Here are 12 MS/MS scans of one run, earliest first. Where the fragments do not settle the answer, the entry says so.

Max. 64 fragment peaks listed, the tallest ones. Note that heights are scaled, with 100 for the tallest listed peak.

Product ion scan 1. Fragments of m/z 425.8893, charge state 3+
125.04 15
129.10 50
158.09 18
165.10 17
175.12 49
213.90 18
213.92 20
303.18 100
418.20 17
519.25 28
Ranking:
* VKADTEITDGAR (prob. 90%)
Backbone bonds with an ion: 4 of 11
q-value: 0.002
Order taken from the database: V1-I7, G10-A11
Fragment matches: {"175.12": "y1", "303.18": "y3", "418.20": "y4", "519.25": "y5", "158.09": "y1-NH3"}

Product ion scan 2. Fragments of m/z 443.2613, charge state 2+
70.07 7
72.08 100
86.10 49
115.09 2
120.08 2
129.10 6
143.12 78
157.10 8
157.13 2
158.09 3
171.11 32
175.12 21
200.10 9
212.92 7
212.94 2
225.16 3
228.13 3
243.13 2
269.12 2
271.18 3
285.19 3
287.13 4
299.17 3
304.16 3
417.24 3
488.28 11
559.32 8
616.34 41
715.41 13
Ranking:
* GLVGAALER (prob. 75%)
* GLVGAAIER (prob. 20%)
These differ only by I and L, which have the same mass.
Fragment matches (first sequence): {"175.12": "y1", "304.16": "y2", "417.24": "y3", "488.28": "y4", "559.32": "y5", "616.34": "y6", "715.41": "y7", "171.11": "b2", "158.09": "y1-NH3", "287.13": "y2-NH3", "143.12": "a2", "129.10": "internal-VG-CO", "157.10": "internal-VG", "200.10": "internal-GAA", "228.13": "internal-VGA", "243.13": "internal-LE", "299.17": "internal-VGAA", "72.08": "Imm-V", "86.10": "Imm-L/I"}

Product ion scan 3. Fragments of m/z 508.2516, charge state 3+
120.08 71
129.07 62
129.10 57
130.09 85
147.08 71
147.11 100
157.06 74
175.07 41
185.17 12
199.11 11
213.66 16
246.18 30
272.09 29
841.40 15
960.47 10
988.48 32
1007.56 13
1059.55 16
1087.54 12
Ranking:
* SSDPETLRDEFVK (prob. 90%)
Backbone bonds with an ion: 4 of 12
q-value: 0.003
Order taken from the database: D3-E5, T6-F11
Fragment matches: {"147.11": "y1", "246.18": "y2", "1007.56": "y8", "175.07": "b2", "129.10": "y1-H2O", "130.09": "y1-NH3", "157.06": "b2-H2O", "272.09": "b3-H2O", "147.08": "a2", "120.08": "Imm-F"}

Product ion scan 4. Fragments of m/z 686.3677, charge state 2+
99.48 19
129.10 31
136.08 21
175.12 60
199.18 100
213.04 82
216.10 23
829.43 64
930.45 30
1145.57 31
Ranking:
* ILTNTYINTYR (prob. 90%)
Backbone bonds with an ion: 4 of 10
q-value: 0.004
Order taken from the database: T3-N4, Y6-Y10
Fragment matches: {"175.12": "y1", "829.43": "y6", "930.45": "y7", "1145.57": "y9", "199.18": "a2", "216.10": "internal-TN", "136.08": "Imm-Y"}

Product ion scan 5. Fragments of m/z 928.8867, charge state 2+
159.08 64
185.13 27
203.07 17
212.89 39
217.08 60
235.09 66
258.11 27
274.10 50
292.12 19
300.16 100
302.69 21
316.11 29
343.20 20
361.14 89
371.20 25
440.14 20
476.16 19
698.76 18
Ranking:
* LADAVDEASEGSAFDSGTD (prob. 90%)
Backbone bonds with an ion: 5 of 18
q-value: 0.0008
Order taken from the database: L1-A2, V5-S16, T18-D19
Fragment matches: {"235.09": "y2", "292.12": "y3", "185.13": "b2", "300.16": "b3", "371.20": "b4", "217.08": "y2-H2O", "274.10": "y3-H2O", "361.14": "y4-H2O", "476.16": "y5-H2O", "343.20": "a4", "159.08": "internal-AS", "203.07": "internal-DS", "258.11": "internal-ADA", "316.11": "internal-DEA"}

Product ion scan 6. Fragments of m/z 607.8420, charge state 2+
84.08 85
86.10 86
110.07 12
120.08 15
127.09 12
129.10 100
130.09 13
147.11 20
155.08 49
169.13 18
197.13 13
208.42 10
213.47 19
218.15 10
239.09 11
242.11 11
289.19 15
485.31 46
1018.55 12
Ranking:
* VPGSFELPVAAK (prob. 90%)
Backbone bonds with an ion: 5 of 11
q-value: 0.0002
Order taken from the database: V1-P2, G3-L7, P8-V9
Fragment matches: {"147.11": "y1", "218.15": "y2", "289.19": "y3", "485.31": "y5", "1018.55": "y10", "197.13": "b2", "129.10": "y1-H2O", "130.09": "y1-NH3", "169.13": "a2", "127.09": "internal-PG-CO", "155.08": "internal-PG", "242.11": "internal-PGS", "84.08": "Imm-K-NH3", "86.10": "Imm-L/I", "120.08": "Imm-F"}

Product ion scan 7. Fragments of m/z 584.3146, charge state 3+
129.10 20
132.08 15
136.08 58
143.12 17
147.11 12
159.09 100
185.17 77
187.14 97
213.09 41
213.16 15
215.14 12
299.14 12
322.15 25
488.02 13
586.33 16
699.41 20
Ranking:
* LVWYYNNVLGRPEK (prob. 90%)
Backbone bonds with an ion: 4 of 13
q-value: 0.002
Order taken from the database: L1-V2, W3-V8, G10-E13
Fragment matches: {"147.11": "y1", "586.33": "y5", "699.41": "y6", "213.16": "b2", "129.10": "y1-H2O", "185.17": "a2", "136.08": "Imm-Y", "159.09": "Imm-W"}

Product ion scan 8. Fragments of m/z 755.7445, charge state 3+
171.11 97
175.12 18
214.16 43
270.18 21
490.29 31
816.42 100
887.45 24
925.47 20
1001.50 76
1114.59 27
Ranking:
* AVVAAAQEQGLIINAPNDTTIR (prob. 90%)
Backbone bonds with an ion: 9 of 21
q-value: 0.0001
Order taken from the database: A1-V2, A4-G10, P16-D18, T19-I21
Fragment matches: {"175.12": "y1", "490.29": "y4", "816.42": "y7", "887.45": "y8", "1001.50": "y9", "1114.59": "y10", "171.11": "b2", "270.18": "b3", "925.47": "b10"}

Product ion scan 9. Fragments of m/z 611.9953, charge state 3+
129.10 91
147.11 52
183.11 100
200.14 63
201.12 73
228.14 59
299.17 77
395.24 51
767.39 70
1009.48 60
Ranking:
* QVAIVGASVNGATLDGSFK (prob. 90%)
Backbone bonds with an ion: 4 of 18
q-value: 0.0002
Order taken from the database: Q1-V2, I4-A12, T13-F18
Fragment matches: {"147.11": "y1", "767.39": "y7", "228.14": "b2", "299.17": "b3", "129.10": "y1-H2O", "200.14": "a2"}

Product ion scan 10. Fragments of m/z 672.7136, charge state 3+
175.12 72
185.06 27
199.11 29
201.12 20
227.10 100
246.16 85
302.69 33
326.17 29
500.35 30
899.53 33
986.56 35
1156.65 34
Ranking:
* VPEVVQAHGLSGQVDLLVR (prob. 90%)
Backbone bonds with an ion: 6 of 18
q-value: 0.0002
Order taken from the database: V1-E3, V4-H8, G9-L10, G12-D15, L16-V18
Fragment matches: {"175.12": "y1", "500.35": "y4", "899.53": "y8", "986.56": "y9", "1156.65": "y11", "326.17": "b3", "199.11": "internal-PE-CO", "201.12": "internal-LS", "227.10": "internal-PE"}

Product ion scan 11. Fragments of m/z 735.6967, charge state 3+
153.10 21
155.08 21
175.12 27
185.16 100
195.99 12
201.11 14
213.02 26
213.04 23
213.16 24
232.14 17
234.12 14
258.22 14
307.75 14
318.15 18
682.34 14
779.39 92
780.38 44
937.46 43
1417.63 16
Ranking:
* VLNFDKAPGYYGTPMQFTR (prob. 90%)
Backbone bonds with an ion: 5 of 18
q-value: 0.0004
Order taken from the database: V1-L2, N3-Y11, G12-T13, M15-T18
Fragment matches: {"175.12": "y1", "682.34": "y5", "779.39": "y6", "937.46": "y8", "213.16": "b2", "185.16": "a2", "155.08": "internal-PG", "318.15": "internal-PGY"}

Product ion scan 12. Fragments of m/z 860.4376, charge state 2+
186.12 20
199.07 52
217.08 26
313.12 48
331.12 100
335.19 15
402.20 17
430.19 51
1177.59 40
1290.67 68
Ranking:
* DTNVLSDDLVAELTSK (prob. 90%)
Backbone bonds with an ion: 5 of 15
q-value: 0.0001
Order taken from the database: D1-T2, S6-L13, T14-K16
Fragment matches: {"335.19": "y3", "1177.59": "y11", "1290.67": "y12", "217.08": "b2", "331.12": "b3", "430.19": "b4", "199.07": "b2-H2O", "313.12": "b3-H2O", "402.20": "a4"}

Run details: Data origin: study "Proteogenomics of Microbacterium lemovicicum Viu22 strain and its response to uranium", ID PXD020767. Biological source: Microbacterium sp. LEw-1055. Sample conditions: strain: Viu22. Proteins were cut into peptides with trypsin. Run on Q Exactive HF.